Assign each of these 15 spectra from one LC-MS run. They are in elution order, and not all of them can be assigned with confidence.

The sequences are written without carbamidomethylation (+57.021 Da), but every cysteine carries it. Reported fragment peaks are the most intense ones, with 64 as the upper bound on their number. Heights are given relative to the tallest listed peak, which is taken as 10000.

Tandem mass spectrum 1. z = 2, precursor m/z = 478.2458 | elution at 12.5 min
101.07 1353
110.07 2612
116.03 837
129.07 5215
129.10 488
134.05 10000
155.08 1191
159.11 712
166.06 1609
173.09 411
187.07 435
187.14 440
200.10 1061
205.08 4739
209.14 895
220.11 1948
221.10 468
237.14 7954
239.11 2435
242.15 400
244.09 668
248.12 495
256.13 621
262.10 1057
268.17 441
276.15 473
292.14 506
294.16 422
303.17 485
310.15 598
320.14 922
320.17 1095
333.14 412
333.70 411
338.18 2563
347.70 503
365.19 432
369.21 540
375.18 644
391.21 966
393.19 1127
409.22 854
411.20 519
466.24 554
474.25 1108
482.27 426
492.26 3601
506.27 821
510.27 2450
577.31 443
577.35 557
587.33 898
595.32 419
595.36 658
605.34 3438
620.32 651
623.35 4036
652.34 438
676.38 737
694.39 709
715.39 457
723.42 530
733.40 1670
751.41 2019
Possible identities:
  VHTATLAGAD 99%
Elemental formula: C40H66N12O15; Theoretical neutral mass: 954.4771 Da; Order not shown by the fragments: V1-H2
Fragment ions: 101.07: int. AG-CO | 110.07: imm. H | 116.03: y1-H2O | 129.07: int. AG | 134.05: y1 | 155.08: int. TA-H2O | 173.09: int. TA | 187.07: y2-H2O | 200.10: int. AGA | 205.08: y2 | 209.14: a2 | 221.10: int. HT-H2O | 237.14: b2 | 239.11: int. HT | 242.15: int. LAG | 244.09: y3-H2O | 262.10: y3 | 292.14: int. HTA-H2O | 303.17: b6-H2O++ | 310.15: int. HTA | 320.17: b3-H2O | 333.14: y4 | 338.18: b3 | 347.70: b7++ | 391.21: b4-H2O | 409.22: b4 | 411.20: int. HTAT | 482.27: a5 | 492.26: b5-H2O | 510.27: b5 | 595.36: a6 | 605.34: b6-H2O | 623.35: b6 | 676.38: b7-H2O | 694.39: b7 | 723.42: a8 | 733.40: b8-H2O | 751.41: b8

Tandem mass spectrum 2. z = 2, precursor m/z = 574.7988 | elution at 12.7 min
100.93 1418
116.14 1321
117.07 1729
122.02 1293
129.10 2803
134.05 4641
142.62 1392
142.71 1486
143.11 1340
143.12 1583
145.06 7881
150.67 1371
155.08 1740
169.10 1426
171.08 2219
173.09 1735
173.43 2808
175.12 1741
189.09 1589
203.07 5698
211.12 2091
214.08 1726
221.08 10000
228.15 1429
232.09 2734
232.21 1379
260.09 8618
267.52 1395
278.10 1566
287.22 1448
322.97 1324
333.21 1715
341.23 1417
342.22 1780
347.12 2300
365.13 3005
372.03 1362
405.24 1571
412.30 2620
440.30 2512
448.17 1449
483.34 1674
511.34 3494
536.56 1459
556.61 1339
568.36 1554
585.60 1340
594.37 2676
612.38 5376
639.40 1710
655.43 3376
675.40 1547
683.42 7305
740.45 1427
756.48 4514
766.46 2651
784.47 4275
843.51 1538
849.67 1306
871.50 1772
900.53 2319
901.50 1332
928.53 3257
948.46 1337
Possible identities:
  ARIVATATSGSD 99%
Elemental formula: C46H81N15O19; Theoretical neutral mass: 1147.5833 Da; Order not shown by the fragments: A1-R2
Fragment ions: 117.07: int. SG-CO | 134.05: y1 | 145.06: int. SG | 155.08: int. AT-H2O | 171.08: int. TS-H2O | 173.09: int. AT | 189.09: int. TS | 203.07: y2-H2O | 211.12: b2-NH3 | 214.08: int. SGS-H2O | 221.08: y2 | 228.15: b2 | 232.09: int. SGS | 260.09: y3-H2O | 278.10: y3 | 333.21: b7-H2O++ | 341.23: b3 | 342.22: b7++ | 347.12: y4-H2O | 365.13: y4 | 412.30: a4 | 440.30: b4 | 448.17: y5-H2O | 483.34: a5 | 511.34: b5 | 594.37: b6-H2O | 612.38: b6 | 655.43: a7 | 683.42: b7 | 756.48: a8 | 766.46: b8-H2O | 784.47: b8 | 843.51: a9 | 871.50: b9 | 900.53: a10 | 928.53: b10

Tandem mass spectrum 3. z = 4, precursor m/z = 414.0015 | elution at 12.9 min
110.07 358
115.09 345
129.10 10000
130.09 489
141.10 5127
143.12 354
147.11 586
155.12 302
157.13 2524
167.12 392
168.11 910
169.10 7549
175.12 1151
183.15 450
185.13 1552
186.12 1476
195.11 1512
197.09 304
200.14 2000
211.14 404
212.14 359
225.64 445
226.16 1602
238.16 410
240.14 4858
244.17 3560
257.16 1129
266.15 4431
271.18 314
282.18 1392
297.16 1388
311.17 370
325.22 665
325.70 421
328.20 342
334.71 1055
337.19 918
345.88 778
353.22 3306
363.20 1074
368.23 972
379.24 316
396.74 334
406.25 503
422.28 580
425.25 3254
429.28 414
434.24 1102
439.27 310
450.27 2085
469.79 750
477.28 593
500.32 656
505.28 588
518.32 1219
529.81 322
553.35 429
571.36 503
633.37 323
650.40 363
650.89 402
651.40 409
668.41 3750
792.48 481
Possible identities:
  IAPAPPAPAAKPAAGKPK 99%
Elemental formula: C77H129N21O19; Theoretical neutral mass: 1651.9774 Da; Order not shown by the fragments: I1-A2, P6-A7, A9-K11, G15-K16
Fragment ions: 129.10: y1-H2O | 130.09: y1-NH3 | 147.11: y1 | 157.13: a2 | 167.12: b2-H2O | 185.13: b2 | 226.16: y2-H2O | 240.14: int. APA | 244.17: y2 | 257.16: int. AGK | 266.15: int. PAP | 271.18: int. AAK | 282.18: b3 | 297.16: int. PAAG | 311.17: int. APAA | 325.22: a4 | 328.20: int. AAGK | 334.71: y7++ | 337.19: int. APAP | 345.88: y11+++ | 353.22: b4 | 363.20: int. PAPP | 368.23: int. PAAK | 422.28: a5 | 425.25: int. PAAGK | 429.28: y4 | 434.24: int. PAPPA | 450.27: b5 | 469.79: y10++ | 500.32: y5 | 505.28: int. PPAPAA | 518.32: y11++ | 571.36: y6 | 650.89: y14++ | 651.40: y14++ isotope | 668.41: y7

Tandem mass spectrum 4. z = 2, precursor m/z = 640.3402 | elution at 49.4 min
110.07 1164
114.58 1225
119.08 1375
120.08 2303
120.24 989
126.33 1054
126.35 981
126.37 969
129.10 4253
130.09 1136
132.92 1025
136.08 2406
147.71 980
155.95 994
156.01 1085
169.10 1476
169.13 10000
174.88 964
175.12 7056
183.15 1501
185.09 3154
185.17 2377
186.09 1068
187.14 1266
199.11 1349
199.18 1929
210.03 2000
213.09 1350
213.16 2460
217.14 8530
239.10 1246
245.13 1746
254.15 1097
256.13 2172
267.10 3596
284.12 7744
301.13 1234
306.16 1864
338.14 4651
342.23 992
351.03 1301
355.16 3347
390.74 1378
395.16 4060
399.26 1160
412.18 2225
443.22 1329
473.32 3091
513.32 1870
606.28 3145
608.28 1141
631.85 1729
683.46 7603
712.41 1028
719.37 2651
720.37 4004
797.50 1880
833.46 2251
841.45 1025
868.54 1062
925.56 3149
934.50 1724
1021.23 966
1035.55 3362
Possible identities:
  IMTTLLYHMR via the M+1 peak 80%
Fragment ions: 110.07: imm. H | 136.08: imm. Y | 175.12: y1 | 217.14: a2 | 245.13: b2 | 306.16: y2 | 443.22: y3 | 606.28: y4 | 719.37: y5 | 720.37: y5 isotope

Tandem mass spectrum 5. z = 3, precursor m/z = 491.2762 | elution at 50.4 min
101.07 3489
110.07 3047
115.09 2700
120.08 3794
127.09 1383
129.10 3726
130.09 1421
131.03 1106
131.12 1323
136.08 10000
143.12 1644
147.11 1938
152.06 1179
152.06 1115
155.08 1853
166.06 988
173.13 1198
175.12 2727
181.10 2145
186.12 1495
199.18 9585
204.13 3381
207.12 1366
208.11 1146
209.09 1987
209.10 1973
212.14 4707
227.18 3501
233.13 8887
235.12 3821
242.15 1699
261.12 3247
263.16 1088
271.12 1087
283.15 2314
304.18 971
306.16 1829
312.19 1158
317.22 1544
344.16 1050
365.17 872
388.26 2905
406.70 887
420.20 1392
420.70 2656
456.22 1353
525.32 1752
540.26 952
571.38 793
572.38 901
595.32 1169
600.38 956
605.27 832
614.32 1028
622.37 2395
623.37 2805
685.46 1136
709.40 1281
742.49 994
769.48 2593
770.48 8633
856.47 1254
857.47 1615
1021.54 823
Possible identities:
  ILQPYFSPHALGK via the M+1 peak 99%
Elemental formula: C71H107N17O17; Theoretical neutral mass: 1469.8031 Da; Order not shown by the fragments: Q3-Y5
Fragment ions: 101.07: imm. Q | 110.07: imm. H | 120.08: imm. F | 129.10: y1-H2O | 130.09: y1-NH3 | 136.08: imm. Y | 147.11: y1 | 186.12: y2-H2O | 199.18: a2 | 204.13: y2 | 227.18: b2 | 242.15: int. ALG | 263.16: y5++ | 306.16: int. PHA | 317.22: y3 | 388.26: y4 | 525.32: y5 | 622.37: y6 | 623.37: y6 isotope | 709.40: y7 | 856.47: y8 | 857.47: y8 isotope

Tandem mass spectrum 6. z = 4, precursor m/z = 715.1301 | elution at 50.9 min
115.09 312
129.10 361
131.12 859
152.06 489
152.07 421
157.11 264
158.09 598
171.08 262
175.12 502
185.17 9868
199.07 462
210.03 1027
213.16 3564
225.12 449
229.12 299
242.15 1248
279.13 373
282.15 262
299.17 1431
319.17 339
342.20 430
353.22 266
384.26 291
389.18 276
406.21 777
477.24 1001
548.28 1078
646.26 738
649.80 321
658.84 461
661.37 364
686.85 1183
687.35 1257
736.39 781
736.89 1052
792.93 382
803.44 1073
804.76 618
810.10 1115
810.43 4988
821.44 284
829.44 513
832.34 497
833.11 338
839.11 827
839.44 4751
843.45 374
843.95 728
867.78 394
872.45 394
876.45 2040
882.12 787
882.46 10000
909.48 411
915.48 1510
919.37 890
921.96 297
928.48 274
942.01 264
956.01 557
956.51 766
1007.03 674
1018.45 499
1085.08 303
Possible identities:
  LVESPYRTPQTLVGGPRSDAALAASSGR via the M+1 peak 99%
Elemental formula: C122H202N38O41; Theoretical neutral mass: 2855.4890 Da; Order not shown by the fragments: L1-V2, P5-T8, P9-Q10, G14-D19, S26-G27
Fragment ions: 157.11: y1-H2O | 158.09: y1-NH3 | 175.12: y1 | 185.17: a2 | 213.16: b2 | 229.12: int. VE | 319.17: y3 | 342.20: b3 | 389.18: y4-NH3 | 406.21: y4 | 477.24: y5 | 548.28: y6 | 661.37: y7 | 686.85: y15++ | 687.35: y15++ isotope | 736.39: y16++ | 736.89: y16++ isotope | 792.93: y17++ | 803.44: y9 | 810.10: y24+++ | 810.43: y24+++ isotope | 839.11: y25+++ | 839.44: y25+++ isotope | 843.45: y18++ | 843.95: y18++ isotope | 882.12: y26+++ | 882.46: y26+++ isotope | 956.01: y20++ | 956.51: y20++ isotope

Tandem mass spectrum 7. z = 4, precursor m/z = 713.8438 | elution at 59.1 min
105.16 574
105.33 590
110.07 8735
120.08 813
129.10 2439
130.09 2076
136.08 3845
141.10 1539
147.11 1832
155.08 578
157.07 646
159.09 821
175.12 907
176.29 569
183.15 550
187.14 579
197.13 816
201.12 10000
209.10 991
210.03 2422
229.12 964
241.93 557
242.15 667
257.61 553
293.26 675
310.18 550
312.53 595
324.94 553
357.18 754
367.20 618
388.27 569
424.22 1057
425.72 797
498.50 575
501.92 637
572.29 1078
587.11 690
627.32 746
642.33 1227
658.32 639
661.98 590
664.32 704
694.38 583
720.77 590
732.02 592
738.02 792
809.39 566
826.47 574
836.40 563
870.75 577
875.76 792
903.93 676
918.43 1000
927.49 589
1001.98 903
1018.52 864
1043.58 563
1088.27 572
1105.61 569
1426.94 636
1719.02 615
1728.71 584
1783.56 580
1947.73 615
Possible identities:
  DIQAGRVWVNCYHAYPAHAAFGGYK via the M+1 peak 85%
Elemental formula: C131H183N37O34S; Theoretical neutral mass: 2850.3449 Da; Order not shown by the fragments: D1-I2, A4-Y15, P16-A17, H18-A19, A20-F21
Fragment ions: 110.07: imm. H | 120.08: imm. F | 129.10: y1-H2O | 130.09: y1-NH3 | 136.08: imm. Y | 147.11: y1 | 159.09: imm. W | 201.12: a2 | 209.10: int. HA | 229.12: b2 | 242.15: int. IQ | 310.18: y2 | 357.18: b3 | 367.20: y3 | 424.22: y4 | 425.72: y8++ | 642.33: y6 | 1018.52: y10

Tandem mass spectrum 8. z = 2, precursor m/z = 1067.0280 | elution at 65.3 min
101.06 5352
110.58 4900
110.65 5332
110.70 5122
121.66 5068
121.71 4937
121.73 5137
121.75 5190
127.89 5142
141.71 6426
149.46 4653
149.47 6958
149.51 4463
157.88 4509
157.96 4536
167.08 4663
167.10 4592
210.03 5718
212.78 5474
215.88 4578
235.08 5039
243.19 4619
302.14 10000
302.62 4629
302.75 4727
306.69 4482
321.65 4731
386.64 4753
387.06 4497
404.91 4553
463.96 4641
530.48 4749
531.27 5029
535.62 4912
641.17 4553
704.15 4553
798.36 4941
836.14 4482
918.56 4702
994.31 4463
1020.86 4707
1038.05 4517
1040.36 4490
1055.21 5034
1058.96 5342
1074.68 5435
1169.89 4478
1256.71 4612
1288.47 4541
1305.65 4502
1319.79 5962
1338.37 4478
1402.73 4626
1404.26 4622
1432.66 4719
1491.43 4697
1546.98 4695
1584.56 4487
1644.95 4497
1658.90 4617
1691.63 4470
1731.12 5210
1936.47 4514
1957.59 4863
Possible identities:
  TAEVFDPSTGAVQAQVPMAGR via the M+1 peak 50%
Fragment ions: 302.14: b3 | 531.27: y5

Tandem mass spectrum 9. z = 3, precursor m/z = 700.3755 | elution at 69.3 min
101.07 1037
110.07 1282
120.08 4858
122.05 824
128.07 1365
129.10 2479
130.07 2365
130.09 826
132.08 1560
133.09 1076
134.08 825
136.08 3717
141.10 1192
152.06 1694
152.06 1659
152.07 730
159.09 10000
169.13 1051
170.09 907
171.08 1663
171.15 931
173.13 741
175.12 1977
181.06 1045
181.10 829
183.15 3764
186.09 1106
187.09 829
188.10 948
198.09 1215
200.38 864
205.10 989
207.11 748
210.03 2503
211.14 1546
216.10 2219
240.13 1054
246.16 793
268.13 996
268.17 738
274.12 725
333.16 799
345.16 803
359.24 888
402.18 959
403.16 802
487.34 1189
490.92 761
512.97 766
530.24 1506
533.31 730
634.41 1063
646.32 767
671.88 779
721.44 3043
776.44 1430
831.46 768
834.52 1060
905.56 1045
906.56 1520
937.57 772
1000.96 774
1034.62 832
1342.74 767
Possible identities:
  QSFGQPIGSYQAISFKIAR via the M+1 peak 98%
Elemental formula: C96H148N26O27; Theoretical neutral mass: 2097.1007 Da; Order not shown by the fragments: Q1-S2, F3-Q11
Fragment ions: 101.07: a1 | 120.08: imm. F | 136.08: imm. Y | 175.12: y1 | 188.10: a2 | 198.09: b2-H2O | 216.10: b2 | 246.16: y2 | 268.17: int. PIG | 333.16: int. FGQ | 345.16: b3-H2O | 359.24: y3 | 402.18: b4-H2O | 403.16: b4-NH3 | 487.34: y4 | 530.24: b5-H2O | 634.41: y5 | 646.32: int. PIGSYQ | 721.44: y6 | 831.46: y15-NH3++ | 834.52: y7 | 905.56: y8 | 906.56: y8 isotope

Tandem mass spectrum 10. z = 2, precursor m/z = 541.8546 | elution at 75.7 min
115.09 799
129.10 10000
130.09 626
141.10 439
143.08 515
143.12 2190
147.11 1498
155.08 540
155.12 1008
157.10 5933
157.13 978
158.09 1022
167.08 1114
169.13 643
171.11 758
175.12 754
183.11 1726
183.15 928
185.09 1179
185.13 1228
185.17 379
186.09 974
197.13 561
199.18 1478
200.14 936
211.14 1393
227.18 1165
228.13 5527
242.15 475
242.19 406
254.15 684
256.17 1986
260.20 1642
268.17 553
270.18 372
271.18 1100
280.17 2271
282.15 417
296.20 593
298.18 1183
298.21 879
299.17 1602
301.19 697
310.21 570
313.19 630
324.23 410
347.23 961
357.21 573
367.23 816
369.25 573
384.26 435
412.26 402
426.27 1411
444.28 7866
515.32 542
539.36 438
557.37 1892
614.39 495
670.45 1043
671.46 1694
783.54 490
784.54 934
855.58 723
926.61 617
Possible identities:
  GVAALLLPSLK via the M+1 peak 99%
Elemental formula: C51H92N12O13; Theoretical neutral mass: 1080.6907 Da; Order not shown by the fragments: G1-V2
Fragment ions: 115.09: int. AA-CO | 129.10: a2 | 130.09: y1-NH3 | 143.08: int. AA | 143.12: int. VA-CO | 147.11: y1 | 157.10: b2 | 157.13: int. AL-CO | 167.08: int. PS-H2O | 171.11: int. VA | 183.15: int. LP-CO | 185.09: int. PS | 185.13: int. AL | 199.18: int. LL-CO | 200.14: a3 | 211.14: int. LP | 227.18: int. LL | 228.13: b3 | 242.15: int. VAA | 242.19: y2-H2O | 256.17: int. AAL | 260.20: y2 | 270.18: y5-H2O++ | 271.18: a4 | 280.17: int. LPS-H2O | 298.18: int. LPS | 298.21: int. ALL | 299.17: b4 | 324.23: int. LLP | 347.23: y3 | 369.25: int. AALL | 384.26: a5 | 412.26: b5 | 426.27: y4-H2O | 444.28: y4 | 539.36: y5-H2O | 557.37: y5 | 670.45: y6 | 671.46: y6 isotope | 783.54: y7 | 784.54: y7 isotope

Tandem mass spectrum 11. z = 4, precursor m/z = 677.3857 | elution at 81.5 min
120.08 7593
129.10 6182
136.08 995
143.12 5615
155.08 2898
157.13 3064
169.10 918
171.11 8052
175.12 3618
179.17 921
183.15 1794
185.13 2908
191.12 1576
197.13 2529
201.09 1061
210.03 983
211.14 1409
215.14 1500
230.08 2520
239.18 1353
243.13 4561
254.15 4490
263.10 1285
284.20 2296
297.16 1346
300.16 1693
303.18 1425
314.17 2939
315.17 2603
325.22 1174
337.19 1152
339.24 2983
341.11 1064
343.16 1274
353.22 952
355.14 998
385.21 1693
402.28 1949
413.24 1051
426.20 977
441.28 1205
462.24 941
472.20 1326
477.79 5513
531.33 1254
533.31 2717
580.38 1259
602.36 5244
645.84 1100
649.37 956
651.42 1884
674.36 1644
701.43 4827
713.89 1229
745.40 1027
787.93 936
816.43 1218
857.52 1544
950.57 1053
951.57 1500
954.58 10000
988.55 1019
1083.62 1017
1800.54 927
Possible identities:
  VALEAPLKQIAFN(+0.98)GGLEPGVVAEKVR 90%
Elemental formula: C123H204N32O36; Theoretical neutral mass: 2705.5116 Da; Order not shown by the fragments: V1-A2, A5-Q9, I10-L16, G19-V20, K24-V25
Fragment ions: 120.08: imm. F | 143.12: a2 | 155.08: int. PG | 157.13: int. AL-CO | 169.10: int. AP | 171.11: b2 | 175.12: y1 | 183.15: int. PL-CO | 185.13: int. AL | 201.09: int. EA | 211.14: int. PL | 215.14: int. LE-CO | 230.08: int. N(+0.98)GG | 243.13: int. LE | 254.15: int. PGV | 263.10: int. FN(+0.98) | 284.20: b3 | 300.16: int. GLE | 314.17: int. ALE | 339.24: int. PLK | 343.16: int. N(+0.98)GGL | 353.22: int. PGVV | 385.21: int. ALEA | 402.28: y3 | 413.24: b4 | 441.28: int. KQIA | 477.79: y9++ | 531.33: y4 | 533.31: y10-H2O++ | 580.38: int. PLKQI | 602.36: y5 | 651.42: int. PLKQIA | 701.43: y6 | 857.52: y8 | 950.57: b9 | 954.58: y9 | 1083.62: y10

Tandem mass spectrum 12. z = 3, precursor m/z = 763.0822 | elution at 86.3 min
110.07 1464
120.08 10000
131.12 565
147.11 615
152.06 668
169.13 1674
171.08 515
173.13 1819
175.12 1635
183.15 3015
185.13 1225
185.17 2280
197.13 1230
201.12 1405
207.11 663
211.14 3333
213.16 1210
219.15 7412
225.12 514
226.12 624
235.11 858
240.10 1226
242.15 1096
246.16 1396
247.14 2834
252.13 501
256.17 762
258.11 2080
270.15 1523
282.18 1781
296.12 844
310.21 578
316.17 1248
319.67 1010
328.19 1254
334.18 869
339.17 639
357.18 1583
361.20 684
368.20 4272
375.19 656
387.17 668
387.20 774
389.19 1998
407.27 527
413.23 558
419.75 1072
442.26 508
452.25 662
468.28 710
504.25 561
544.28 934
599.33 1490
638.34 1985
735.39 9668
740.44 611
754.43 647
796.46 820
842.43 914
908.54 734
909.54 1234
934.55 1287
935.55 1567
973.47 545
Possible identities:
  LAAAAYETAFAATVPPPVIAANR via the M+2 peak 50%
Fragment ions: 120.08: imm. F | 175.12: y1 | 185.13: b2 | 256.17: b3 | 413.23: y4-H2O | 740.44: y7 | 934.55: y9 | 935.55: y9 isotope

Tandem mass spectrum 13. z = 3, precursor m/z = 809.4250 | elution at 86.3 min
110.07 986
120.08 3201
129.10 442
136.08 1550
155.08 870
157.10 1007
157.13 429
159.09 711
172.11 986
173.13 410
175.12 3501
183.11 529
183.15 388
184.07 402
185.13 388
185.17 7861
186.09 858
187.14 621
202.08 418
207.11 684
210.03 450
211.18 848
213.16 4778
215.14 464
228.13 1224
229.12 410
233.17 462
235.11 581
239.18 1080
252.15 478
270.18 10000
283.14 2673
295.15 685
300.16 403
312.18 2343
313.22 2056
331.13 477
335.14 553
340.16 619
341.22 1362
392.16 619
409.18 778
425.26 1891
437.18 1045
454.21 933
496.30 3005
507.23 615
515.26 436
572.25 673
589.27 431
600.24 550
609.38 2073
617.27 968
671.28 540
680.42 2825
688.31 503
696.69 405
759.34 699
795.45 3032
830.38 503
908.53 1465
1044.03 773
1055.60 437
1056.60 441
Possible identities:
  IVGAPGQGNYAAANSFLDALAIHR 99%
Elemental formula: C108H168N32O32; Theoretical neutral mass: 2425.2502 Da; Order not shown by the fragments: I1-V2, P5-S15
Fragment ions: 110.07: imm. H | 120.08: imm. F | 129.10: int. VG-CO | 136.08: imm. Y | 155.08: int. PG | 157.10: int. VG | 157.13: int. AL-CO | 175.12: y1 | 184.07: int. NS-H2O | 185.13: int. AL | 185.17: a2 | 186.09: int. GQ | 202.08: int. NS | 207.11: int. YA-CO | 213.16: b2 | 228.13: int. VGA | 229.12: int. LD | 235.11: int. YA | 270.18: b3 | 283.14: int. PGQ | 295.15: y2-NH3 | 300.16: int. LDA | 312.18: y2 | 313.22: a4 | 335.14: int. GNY | 340.16: int. PGQG | 341.22: b4 | 425.26: y3 | 454.21: int. PGQGN | 496.30: y4 | 609.38: y5 | 617.27: int. PGQGNY | 680.42: y6 | 795.45: y7 | 908.53: y8 | 1055.60: y9 | 1056.60: y9 isotope

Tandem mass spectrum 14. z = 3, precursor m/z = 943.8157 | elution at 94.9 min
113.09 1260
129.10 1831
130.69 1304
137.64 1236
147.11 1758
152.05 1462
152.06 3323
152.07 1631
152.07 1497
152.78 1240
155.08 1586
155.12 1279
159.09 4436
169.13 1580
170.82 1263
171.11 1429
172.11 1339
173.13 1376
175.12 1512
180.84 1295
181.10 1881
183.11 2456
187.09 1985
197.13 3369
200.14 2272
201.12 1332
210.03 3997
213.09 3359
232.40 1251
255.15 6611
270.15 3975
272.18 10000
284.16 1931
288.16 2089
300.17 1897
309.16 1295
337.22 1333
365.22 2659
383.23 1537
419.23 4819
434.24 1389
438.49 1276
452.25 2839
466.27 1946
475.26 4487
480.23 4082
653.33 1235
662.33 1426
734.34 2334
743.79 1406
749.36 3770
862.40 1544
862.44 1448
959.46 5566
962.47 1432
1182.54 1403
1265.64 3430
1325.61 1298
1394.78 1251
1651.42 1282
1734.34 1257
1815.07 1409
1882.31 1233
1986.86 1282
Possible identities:
  WLPDLTAGRALAGFGLTEPGAGSDAGATR via the M+1 peak 60%
Fragment ions: 159.09: imm. W | 175.12: y1 | 272.18: a2 | 300.17: b2 | 475.26: y5 | 480.23: y11++ | 734.34: y8 | 862.40: y10 | 959.46: y11

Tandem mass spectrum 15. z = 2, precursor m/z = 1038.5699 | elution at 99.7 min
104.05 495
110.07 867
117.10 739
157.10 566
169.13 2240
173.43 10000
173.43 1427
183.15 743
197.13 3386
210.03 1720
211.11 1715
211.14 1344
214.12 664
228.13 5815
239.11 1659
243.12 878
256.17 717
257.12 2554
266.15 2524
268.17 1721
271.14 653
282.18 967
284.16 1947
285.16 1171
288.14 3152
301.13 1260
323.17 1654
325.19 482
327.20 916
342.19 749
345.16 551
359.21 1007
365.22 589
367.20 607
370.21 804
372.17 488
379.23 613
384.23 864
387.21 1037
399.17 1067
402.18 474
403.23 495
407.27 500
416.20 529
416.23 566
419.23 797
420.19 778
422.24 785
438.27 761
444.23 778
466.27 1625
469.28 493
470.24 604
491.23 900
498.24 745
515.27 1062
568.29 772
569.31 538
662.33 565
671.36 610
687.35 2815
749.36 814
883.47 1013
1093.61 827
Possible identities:
  VQVGMVGVNVPIPVPVAYHT 99%
Elemental formula: C96H154N24O25S; Theoretical neutral mass: 2075.1238 Da; Order not shown by the fragments: V1-Q2, V6-G7, V8-V10, P11-I12, P13-V14, P15-V16, H19-T20
Fragment ions: 104.05: imm. M | 110.07: imm. H | 211.11: b2-NH3 | 228.13: b2 | 239.11: y2-H2O | 256.17: int. VGV | 257.12: y2 | 268.17: int. PVA | 271.14: int. GVN | 285.16: int. QVG | 288.14: int. VGM | 327.20: b3 | 345.16: int. GMVG | 367.20: b4-NH3 | 370.21: int. VGVN | 372.17: int. AYH | 384.23: b4 | 387.21: int. VGMV | 402.18: y3-H2O | 407.27: int. VPIP | 416.20: int. QVGM | 420.19: y3 | 491.23: y4 | 498.24: b5-NH3 | 515.27: b5 | 568.29: int. PVAYH | 671.36: b7 | 687.35: y6 | 883.47: y8 | 1093.61: y10

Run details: Taxonomy: Mycobacterium avium 104. Deep proteomic and proteogenomic characterisation of Mycobacterium avium strain 104 grown to mid-log phase, to identify novel peptides, correct gene models and detect variant proteins. A pool of three biological replicate cultures was fractionated into 12 basic reversed-phase fractions and analysed by DDA in technical triplicate; unfractionated digests were analysed by DIA to validate a spectral library. SDS lysis with sonication, reduction/alkylation, trypsin digestion, C18 StageTip desalting, 12-fraction StageTip basic reversed-phase fractionation; EASY-nLC 1200 C18 120 min gradient on Orbitrap Fusion, positive mode, DDA with HCD (and DIA for unfractionated samples). Sample details: strain: 104 (cyan fluorescent protein plasmid); material: cells (cell pellet lysate); medium: 7H9 with albumin dextrose catalase, glycerol, Tween80, kanamycin; time: mid-log phase. Peptides were produced with trypsin as the protease. Mass spectrometer: Orbitrap Fusion.